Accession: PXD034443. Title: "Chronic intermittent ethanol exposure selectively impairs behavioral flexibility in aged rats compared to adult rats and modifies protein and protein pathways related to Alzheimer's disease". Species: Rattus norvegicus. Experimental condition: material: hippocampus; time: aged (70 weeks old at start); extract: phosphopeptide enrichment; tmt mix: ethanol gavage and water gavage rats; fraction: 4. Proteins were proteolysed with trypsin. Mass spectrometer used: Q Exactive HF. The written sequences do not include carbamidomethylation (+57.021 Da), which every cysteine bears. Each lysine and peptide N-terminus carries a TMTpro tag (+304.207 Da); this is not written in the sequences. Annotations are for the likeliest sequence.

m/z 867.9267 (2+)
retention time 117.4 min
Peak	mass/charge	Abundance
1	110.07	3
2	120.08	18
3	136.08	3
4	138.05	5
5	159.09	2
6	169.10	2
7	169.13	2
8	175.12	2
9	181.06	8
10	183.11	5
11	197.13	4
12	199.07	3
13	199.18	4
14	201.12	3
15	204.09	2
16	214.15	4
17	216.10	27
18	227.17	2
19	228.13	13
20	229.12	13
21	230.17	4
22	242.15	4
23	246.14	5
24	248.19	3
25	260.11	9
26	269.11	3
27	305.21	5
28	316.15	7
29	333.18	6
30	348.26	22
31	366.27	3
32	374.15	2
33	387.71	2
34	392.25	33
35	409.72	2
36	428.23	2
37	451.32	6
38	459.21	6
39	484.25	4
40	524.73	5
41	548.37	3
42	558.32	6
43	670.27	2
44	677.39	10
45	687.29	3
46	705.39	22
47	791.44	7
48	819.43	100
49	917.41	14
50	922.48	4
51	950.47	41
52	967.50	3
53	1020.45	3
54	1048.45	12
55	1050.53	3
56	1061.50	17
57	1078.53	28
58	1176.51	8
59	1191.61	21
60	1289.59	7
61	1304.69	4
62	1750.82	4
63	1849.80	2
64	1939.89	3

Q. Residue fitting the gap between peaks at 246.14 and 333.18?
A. The gap is 87.04, which matches serine (S), residue mass 87.03.

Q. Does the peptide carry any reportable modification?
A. Reportable modification: yes; phosphorylation on S3.

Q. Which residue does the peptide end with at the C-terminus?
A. V (valine).

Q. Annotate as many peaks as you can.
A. y2 +QV (246.14), y3 +S (333.18), b1 +S (392.25), b5 (917.41), b6 +M (1048.45), b7 +Q (1176.51), b8 +L (1289.59), y2-H2O (228.13), y2-NH3 (229.12), y3-NH3 (316.15), b3-H3PO4 (558.32), b4-H3PO4 (705.39), b5-H3PO4 (819.43), b6-H3PO4 (950.47), b7-H3PO4 (1078.53), b8-H3PO4 (1191.61), b9-H3PO4 (1304.69), a6 (1020.45), int IS-H2O (183.11), int LI-CO (199.18), int IS (201.12), int QL-CO (214.15), int SQ (216.10), int LI (227.17), int QL (242.15), int MQ (260.11), int NMQ (374.15), F immonium (120.08), tag ion (305.21)

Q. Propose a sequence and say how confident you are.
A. SPS(ph)FNMQLISQV, probability 0.98

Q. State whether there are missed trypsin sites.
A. Missed sites: 0.

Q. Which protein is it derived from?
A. Hyccin PI4KA lipid kinase complex subunit 2 (Hycc2, A0ABK0LQQ4), residues 605 to 616.